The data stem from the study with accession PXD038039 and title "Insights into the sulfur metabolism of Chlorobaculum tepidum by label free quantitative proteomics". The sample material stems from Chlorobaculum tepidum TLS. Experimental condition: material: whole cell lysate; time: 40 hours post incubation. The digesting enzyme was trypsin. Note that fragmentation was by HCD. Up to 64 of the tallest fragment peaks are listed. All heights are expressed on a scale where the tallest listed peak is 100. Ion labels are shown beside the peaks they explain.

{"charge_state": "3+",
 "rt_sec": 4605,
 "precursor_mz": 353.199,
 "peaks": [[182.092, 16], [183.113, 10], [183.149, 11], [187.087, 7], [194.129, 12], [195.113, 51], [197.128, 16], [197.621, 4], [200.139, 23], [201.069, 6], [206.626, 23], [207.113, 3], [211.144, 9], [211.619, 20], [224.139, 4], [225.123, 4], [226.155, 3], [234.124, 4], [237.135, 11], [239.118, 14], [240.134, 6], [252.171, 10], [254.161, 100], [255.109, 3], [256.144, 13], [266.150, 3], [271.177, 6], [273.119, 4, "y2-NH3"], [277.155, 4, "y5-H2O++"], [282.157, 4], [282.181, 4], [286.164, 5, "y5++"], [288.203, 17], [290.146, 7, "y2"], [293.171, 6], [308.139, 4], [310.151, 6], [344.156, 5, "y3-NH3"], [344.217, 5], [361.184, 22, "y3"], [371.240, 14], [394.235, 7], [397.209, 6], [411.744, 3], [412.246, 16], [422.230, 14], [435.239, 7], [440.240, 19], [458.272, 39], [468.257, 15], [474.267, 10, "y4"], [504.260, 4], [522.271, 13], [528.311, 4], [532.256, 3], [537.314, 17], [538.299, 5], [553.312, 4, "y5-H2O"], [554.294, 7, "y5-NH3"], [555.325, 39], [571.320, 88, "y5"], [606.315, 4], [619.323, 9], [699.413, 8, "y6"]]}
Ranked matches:
  MNLKPLADR 99%
Modifications: none
Bonds covered: 5 of 8
Source protein: Co-chaperonin GroES (groES, Q8KF03)
Position in protein: 1-9
Protein's organism: Chlorobaculum tepidum
Measured neutral mass: 1056.575 Da